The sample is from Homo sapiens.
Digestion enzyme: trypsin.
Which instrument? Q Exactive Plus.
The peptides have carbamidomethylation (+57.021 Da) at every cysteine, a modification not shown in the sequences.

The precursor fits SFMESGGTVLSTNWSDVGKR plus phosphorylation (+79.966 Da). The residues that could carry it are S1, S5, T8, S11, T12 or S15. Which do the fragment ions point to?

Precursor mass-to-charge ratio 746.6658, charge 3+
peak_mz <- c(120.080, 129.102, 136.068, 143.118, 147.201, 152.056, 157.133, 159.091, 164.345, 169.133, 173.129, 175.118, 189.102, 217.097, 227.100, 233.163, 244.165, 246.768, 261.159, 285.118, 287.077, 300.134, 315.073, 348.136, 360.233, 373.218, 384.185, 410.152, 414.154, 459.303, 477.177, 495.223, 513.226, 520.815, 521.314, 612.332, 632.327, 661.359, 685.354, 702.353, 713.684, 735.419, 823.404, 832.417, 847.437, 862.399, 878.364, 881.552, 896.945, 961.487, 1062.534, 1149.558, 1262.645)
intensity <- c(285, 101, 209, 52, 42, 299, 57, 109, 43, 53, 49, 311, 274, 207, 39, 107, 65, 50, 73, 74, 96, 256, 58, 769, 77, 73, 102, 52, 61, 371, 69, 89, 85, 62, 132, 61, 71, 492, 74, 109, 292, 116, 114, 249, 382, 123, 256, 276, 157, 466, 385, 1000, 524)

The ion evidence from b2 at 315.073, y16(2+) at 832.417 and y17(2+) at 896.945 matches a modified S1 and not a modification on S5. Localization to S1 is in line with b2 at 315.073, y16(2+) at 832.417 and y17(2+) at 896.945; localization to T8 is not. Modification at S1 explains y16(2+) at 832.417, y10 at 1149.558 and y11 at 1262.645; modification at S11 does not. The modification is located at S1, i.e. S[+79.9663]FMESGGTVLSTNWSDVGKR.

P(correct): 99%
Assigned peaks:
y1	175.118
y3	360.233
y4	459.303
y6	661.359
y7	847.437
y8	961.487
y9	1062.534
y10	1149.558
y11	1262.645
y16(2+)	832.417
y17(2+)	896.945
b2	315.073
y16-18(2+)	823.404
b2-98	217.097
b3-98	348.136
b4-98	477.177
b9-98	878.364
a2	287.077
imm(F)	120.080
imm(W)	159.091